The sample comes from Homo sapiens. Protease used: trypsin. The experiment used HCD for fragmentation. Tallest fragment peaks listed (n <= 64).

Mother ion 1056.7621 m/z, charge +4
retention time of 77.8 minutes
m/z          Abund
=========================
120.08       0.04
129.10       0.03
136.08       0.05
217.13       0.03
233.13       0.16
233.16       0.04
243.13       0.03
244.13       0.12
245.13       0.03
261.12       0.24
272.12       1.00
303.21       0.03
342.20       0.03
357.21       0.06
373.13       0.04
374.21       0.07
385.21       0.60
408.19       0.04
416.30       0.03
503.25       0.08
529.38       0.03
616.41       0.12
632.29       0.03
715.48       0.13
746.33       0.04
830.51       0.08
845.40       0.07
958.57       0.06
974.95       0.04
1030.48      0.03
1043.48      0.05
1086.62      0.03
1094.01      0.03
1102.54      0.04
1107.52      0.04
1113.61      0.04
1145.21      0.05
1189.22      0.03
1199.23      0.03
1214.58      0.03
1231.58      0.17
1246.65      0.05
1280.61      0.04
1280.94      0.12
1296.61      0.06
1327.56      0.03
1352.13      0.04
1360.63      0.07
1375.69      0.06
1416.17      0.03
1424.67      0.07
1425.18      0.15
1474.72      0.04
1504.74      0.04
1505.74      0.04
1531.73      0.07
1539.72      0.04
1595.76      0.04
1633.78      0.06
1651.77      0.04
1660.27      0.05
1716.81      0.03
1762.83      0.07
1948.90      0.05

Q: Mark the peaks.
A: 120.08 = F immonium | 129.10 = y1-H2O | 136.08 = Y immonium | 217.13 = internal FP-CO | 233.13 = internal PY-CO | 243.13 = internal IE | 244.13 = a2 | 245.13 = internal FP | 261.12 = internal PY | 272.12 = b2 | 303.21 = y2 | 357.21 = a3 | 373.13 = internal EEN | 374.21 = internal PYI | 385.21 = b3 | 408.19 = internal FPY | 416.30 = y3 | 503.25 = internal PYIE | 529.38 = y4 | 616.41 = y5 | 632.29 = internal PYIEE | 715.48 = y6 | 746.33 = internal PYIEEN | 830.51 = y7 | 958.57 = y8 | 974.95 = y15++ | 1043.48 = y16++ | 1086.62 = y9 | 1094.01 = y17++ | 1199.23 = y28+++ | 1214.58 = y19++ | 1246.65 = y10 | 1280.61 = y30+++ | 1280.94 = y30+++ iso1 | 1352.13 = b21-NH3++ | 1360.63 = b21++ | 1375.69 = y11 | 1416.17 = b22-H2O++ | 1424.67 = y22++ | 1425.18 = b22++ | 1504.74 = y12 | 1505.74 = y12 iso1 | 1595.76 = y25++ | 1651.77 = y26-NH3++ | 1660.27 = y26++ | 1716.81 = y27++ | 1762.83 = y14 | 1948.90 = y15

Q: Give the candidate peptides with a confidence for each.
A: (+43.01)-DILFPYIEENVKEYLQTHWEEEEC(+57.02)QQDVSLLRK
ID confidence: near certain
Also possible: none found

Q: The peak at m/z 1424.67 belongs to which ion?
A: Peak at m/z 1424.67, assigned y22++: the last 22 residues (KEYLQTHWEEEECQQDVSLLRK), charge 2+.